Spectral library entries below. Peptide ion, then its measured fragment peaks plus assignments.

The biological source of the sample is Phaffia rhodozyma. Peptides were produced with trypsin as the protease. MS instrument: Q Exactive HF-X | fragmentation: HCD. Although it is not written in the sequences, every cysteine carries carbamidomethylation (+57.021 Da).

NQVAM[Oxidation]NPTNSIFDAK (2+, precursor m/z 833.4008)
120.081 5 imm F
129.102 9 y1-H2O+
130.086 4 y1-NH3+
132.077 15
136.076 3
147.113 8 y1+
173.128 8
200.139 3 y2-H2O+
201.123 13 y2-NH3+
209.056 4
217.133 7
218.150 13 y2+
226.082 22 b2-NH3+
239.095 4
242.186 3
243.109 63 b2+
245.128 16
260.197 15
262.086 4 internal M[Oxidation]N
262.154 3
299.062 6
307.140 4
325.150 8 b3-NH3+
327.167 4
330.165 7
333.176 9 y3+
342.154 3
342.177 37 b3+
355.070 12
357.068 5
358.212 14
378.178 4
396.188 4 b4-NH3+
407.263 3
413.211 7 b4+
427.219 3
480.246 12 y4+
504.318 100
546.294 4
574.288 10
593.329 4 y5+
615.349 9
633.361 10
669.362 4
680.361 6 y6+
687.371 13
760.388 3
775.364 3
794.406 5 y7+
847.424 3
876.462 4
992.504 32 y9+
1106.545 13 y10+
1121.560 3
1122.563 4
1181.558 3
1189.583 4 y11-CH4SO+
1253.586 7 y11+
1260.621 9 y12-CH4SO+
1324.618 11 y12+
1359.698 4 y13-CH4SO+
1423.688 5 y13+
1603.999 3
1609.344 3
Confidence: firm

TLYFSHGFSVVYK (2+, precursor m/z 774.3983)
110.071 8 imm H
120.081 5 imm F
129.102 30 y1-H2O+
130.086 20 y1-NH3+
136.076 91 imm Y
147.113 42 y1+
187.144 100 a2+
215.139 80 b2+
225.098 6 internal SH
283.144 15 internal YF-CO
292.165 14 y2-H2O+
310.176 93 y2+
311.139 8 internal YF
333.180 9
373.187 4
378.202 38 b3+
398.170 6 internal YFS
409.244 21 y3+
429.187 5 internal FSHG
468.750 20 y8++
508.314 5 y4+
510.243 5
512.266 20 y9++
520.313 4
585.799 23 y10++
595.344 11 y5+
597.276 4
615.287 4
627.324 11
658.328 5 y11-H2O++
667.331 57 y11++
714.361 14
721.370 8 a6+
723.874 10 y12++
731.350 7 b6-H2O+
739.320 4
742.412 7 y6+
744.347 6
749.359 7 b6+
762.355 4
765.389 5 p-H2O++
790.387 5
799.434 47 y7+
806.381 7 b7+
826.352 4
861.423 9
877.420 6
907.408 7
925.419 7
936.493 36 y8+
953.452 11 b8+
1022.474 11 b9-H2O+
1023.526 47 y9+
1024.499 22
1040.481 13 b9+
1111.556 5 a10+
1121.540 27 b10-H2O+
1139.549 20 b10+
1170.593 37 y10+
1187.553 5
1220.611 4 b11-H2O+
1238.618 33 b11+
1333.656 27 y11+
1401.682 6 b12+
Confidence: firm

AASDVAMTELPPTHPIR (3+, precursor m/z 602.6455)
110.071 33 imm H
115.087 19 a2+
120.081 15
129.102 20
130.065 9
130.086 17
131.237 8
136.075 27
143.081 31 b2+
143.118 11
147.113 21
153.055 12
159.091 9
173.092 15
175.119 13 y1+
200.102 8
215.139 8
230.114 10 b3+
231.097 13
239.114 10
243.133 9
255.149 11
257.486 9
260.124 18
272.175 28
286.139 24 internal DVA
294.887 8
300.170 8
302.135 12 internal SDV
327.130 11 b4-H2O+
342.799 9
345.139 17 b4+
360.711 9 y6++
362.137 10 internal MTE
373.171 10 internal ASDV
385.255 12 y3+
409.237 65 y7++
416.212 11
421.230 19
422.240 8
437.229 16
444.227 32
453.231 29
461.301 18
465.779 8 y8++
477.034 8
577.310 10
585.263 14
585.307 9
594.300 8
667.346 19
704.398 11
720.415 25 y6+
768.396 12
817.467 100 y7+
841.450 8
902.018 9
905.451 21
1177.926 10
1181.792 9
1452.750 8
1603.705 10
1604.543 10
1606.256 8
Confidence: firm

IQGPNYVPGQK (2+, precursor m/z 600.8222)
110.072 4
127.087 3 internal GP-CO
129.102 8 y1-H2O+
131.118 21
136.076 5 imm Y
147.113 5 y1+
150.091 5
150.099 4
155.081 3 internal GP
158.092 3 internal QG-CO
171.076 5
175.119 26
186.087 5 internal QG
197.128 3 internal VP
208.097 5
212.103 4 internal PN
214.155 5 a2+
216.633 5
225.123 12 b2-NH3+
242.150 28 b2+
258.145 3 y2-NH3+
269.124 3 internal GPN
270.145 4
271.176 5 a3+
283.139 8 internal QGP
295.175 4
299.171 8 b3+
313.186 10
318.129 15
332.192 4 y3+
342.213 7
359.192 12
374.239 12
375.167 3 internal PNY
411.234 4 y4-H2O+
412.218 6 y4-NH3+
426.271 3
429.245 100 y4+
432.187 4 internal GPNY
451.229 13
451.741 5 y8++
468.281 15
469.240 4
486.236 3
503.259 5
514.229 5
522.338 3
525.304 6
528.313 13 y5+
531.255 5
535.274 14
543.218 10
553.320 3
565.346 5
582.324 16
582.372 44
583.305 4
583.356 30
591.922 4
597.267 3
691.377 6 y6+
805.418 5 y7+
902.470 9 y8+
959.494 36 y9+
Confidence: firm